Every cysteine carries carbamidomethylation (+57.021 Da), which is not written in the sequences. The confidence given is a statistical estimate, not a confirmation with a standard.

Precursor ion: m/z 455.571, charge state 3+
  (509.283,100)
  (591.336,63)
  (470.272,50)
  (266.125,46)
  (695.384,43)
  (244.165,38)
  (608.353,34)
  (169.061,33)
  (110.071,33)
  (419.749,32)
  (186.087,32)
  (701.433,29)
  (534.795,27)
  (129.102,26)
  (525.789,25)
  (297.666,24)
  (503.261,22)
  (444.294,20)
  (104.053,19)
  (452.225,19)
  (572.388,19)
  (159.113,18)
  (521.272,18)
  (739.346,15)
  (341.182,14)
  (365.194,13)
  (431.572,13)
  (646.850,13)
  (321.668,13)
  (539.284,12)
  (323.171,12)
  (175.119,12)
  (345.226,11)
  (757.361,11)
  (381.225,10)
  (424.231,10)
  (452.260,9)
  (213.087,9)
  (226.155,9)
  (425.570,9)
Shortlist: {"(+26)-EGKPTMSVGAHPK": "fairly high"}
Mods: an acetaldehyde adduct on the N-terminus
Calculated monoisotopic mass: 1363.6918 Da
Share of listed intensity explained: 49%
Source protein: Thioredoxin (trxA, A0A2G8I7N2)
Protein positions: 136-148
Assignments:
y5 509.283
GAH internal 266.125
y7 695.384
y2 244.165
y6 608.353
Imm-H 110.071
y1-H2O 129.102
Imm-M 104.053
b5-H2O 521.272
b7-H2O 739.346
b3 341.182
VGAH internal 365.194
b5 539.284
b3-H2O 323.171
b7 757.361
y3 381.225
y4 452.260
b2 213.087
y2-H2O 226.155

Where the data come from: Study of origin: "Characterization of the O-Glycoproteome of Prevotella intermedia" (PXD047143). Species of origin: Prevotella intermedia ATCC 25611 = DSM 20706. The sample: strain: ATCC 25611. Digestion was done with trypsin. The instrument used was Orbitrap Fusion Lumos.